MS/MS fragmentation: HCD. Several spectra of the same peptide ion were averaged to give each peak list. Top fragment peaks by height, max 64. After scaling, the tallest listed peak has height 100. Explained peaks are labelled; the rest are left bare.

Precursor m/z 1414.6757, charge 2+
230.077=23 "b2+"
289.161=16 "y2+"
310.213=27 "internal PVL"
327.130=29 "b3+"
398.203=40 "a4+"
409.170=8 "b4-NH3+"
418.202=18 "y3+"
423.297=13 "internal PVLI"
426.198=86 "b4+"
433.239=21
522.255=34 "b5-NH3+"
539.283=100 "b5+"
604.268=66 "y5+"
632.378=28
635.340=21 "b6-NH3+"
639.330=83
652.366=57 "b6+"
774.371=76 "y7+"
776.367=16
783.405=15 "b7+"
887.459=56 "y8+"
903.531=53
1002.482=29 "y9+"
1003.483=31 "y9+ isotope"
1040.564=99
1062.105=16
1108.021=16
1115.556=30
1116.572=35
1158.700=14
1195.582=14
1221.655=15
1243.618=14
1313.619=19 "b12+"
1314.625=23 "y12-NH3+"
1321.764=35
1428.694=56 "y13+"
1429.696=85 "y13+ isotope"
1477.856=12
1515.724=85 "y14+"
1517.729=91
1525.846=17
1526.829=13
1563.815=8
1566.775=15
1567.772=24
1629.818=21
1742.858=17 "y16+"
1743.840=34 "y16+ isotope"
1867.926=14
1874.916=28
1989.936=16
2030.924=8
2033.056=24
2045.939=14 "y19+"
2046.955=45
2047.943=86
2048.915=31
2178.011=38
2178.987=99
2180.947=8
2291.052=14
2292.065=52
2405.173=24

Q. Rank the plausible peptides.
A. {"DNPVLIMGDMNISPTDLDIGIGEENR": 0.99}

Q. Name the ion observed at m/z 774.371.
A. The signal at m/z 774.371 is annotated y7+: the last 7 residues (GIGEENR), charge 1+.